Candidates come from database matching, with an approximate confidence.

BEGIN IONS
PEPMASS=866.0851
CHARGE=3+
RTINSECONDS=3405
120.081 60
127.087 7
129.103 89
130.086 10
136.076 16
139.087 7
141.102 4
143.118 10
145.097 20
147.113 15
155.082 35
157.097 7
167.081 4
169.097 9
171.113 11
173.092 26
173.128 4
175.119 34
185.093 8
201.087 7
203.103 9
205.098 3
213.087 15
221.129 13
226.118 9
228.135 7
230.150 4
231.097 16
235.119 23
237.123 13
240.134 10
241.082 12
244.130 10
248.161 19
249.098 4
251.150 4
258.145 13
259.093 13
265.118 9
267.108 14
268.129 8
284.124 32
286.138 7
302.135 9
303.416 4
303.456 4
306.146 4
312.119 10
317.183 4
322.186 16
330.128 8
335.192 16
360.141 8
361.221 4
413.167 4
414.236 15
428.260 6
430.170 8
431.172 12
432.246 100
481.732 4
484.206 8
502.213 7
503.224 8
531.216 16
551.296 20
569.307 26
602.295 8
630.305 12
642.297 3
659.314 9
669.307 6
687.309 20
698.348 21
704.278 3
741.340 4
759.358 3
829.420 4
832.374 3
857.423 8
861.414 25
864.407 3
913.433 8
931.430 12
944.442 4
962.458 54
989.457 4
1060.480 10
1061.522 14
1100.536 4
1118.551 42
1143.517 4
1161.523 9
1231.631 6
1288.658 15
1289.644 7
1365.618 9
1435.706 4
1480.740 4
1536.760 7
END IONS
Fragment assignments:
y1	147.113
y2	248.161
y3	335.192
y4	432.246
y5	569.307
y6	698.348
y7	861.414
y8	962.458
y8++	481.732
y9	1061.522
y10	1118.551
y11	1231.631
y12	1288.658
y13	1435.706
y14	1536.760
b2	173.092
b3	302.135
b4	431.172
b5	502.213
b7	704.278
b8	832.374
b9	931.430
b10	1060.480
b11	1161.523
b13	1365.618
y1-H2O	129.103
y1-NH3	130.086
y2-H2O	230.150
y3-H2O	317.183
y4-H2O	414.236
y5-H2O	551.296
y8-H2O	944.442
y10-H2O	1100.536
b2-H2O	155.082
b3-H2O	284.124
b4-H2O	413.167
b5-H2O	484.206
b9-H2O	913.433
b11-H2O	1143.517
b15-H2O++	759.358
a2	145.097
int GL-CO	143.118
int GV	157.097
int PS-H2O	167.081
int GL	171.113
int PS	185.093
int EA	201.087
int TE-CO	203.103
int FG	205.098
int TE-H2O	213.087
int GLG	228.135
int TE	231.097
int HP	235.119
int TY-CO	237.123
int GVT-H2O	240.134
int EE-H2O	241.082
int DK	244.130
int EH-H2O	249.098
int GVT	258.145
int EE	259.093
int TY	265.118
int EH	267.108
int PST-H2O	268.129
int PST	286.138
int TFG	306.146
int EEA-H2O	312.119
int EEA	330.128
int TEE	360.141
int YEH	430.170
int TYEH	531.216
imm F	120.081
imm Y	136.076
Best candidate: ATEEASDKVETFGLGVTYEHPSTK
Estimated probability: 99%
PTMs: none; Chemical formula: C113H174N28O42; Bond coverage: 21 of 23; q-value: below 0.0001; Precursor neutral mass: 2595.233 Da; Order taken from the database: A1-T2, S6-D7

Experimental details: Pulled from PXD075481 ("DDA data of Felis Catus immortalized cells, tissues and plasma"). The sample analysed here came from Felis catus. Conditions of this sample: material: brain tissue; health: healthy. Cleaved with trypsin. Fragmentation by HCD; spectra measured on Q Exactive HF.